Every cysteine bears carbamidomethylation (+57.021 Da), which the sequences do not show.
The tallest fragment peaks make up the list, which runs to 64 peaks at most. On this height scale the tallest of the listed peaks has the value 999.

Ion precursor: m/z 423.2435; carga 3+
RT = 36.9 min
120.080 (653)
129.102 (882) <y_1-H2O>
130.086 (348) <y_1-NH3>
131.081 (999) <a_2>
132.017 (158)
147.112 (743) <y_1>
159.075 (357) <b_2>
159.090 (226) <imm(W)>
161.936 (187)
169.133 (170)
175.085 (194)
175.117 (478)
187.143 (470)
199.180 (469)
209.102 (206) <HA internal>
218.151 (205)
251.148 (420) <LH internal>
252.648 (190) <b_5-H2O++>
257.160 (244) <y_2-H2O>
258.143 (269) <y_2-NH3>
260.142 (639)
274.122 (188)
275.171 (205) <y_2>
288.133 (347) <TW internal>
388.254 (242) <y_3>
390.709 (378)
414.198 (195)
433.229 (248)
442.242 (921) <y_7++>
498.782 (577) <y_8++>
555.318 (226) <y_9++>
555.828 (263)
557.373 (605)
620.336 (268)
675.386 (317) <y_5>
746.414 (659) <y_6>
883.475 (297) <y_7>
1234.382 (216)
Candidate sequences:
  GTILHATWLQK [0.99]
Modified residues: none | Calculated mass: 1266.7085 Da | Matched intensity: 59% | Bond coverage: 8 of 10 | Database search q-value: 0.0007 | Organism: Caenorhabditis elegans | Precursor neutral mass: 1266.709 Da | Residues the ladder does not order: G1-T2, T7-W8

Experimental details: Origin (species): Caenorhabditis elegans. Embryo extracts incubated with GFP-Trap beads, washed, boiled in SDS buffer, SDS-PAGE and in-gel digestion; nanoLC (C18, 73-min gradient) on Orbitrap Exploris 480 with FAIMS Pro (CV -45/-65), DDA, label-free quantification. Recorded for this sample: material: embryos; treatment: heat stress (26 °C); extract: GFP-Trap immunoprecipitation. The enzyme used for digestion was trypsin. The instrument in this experiment was Orbitrap Exploris 480; ions were fragmented by HCD.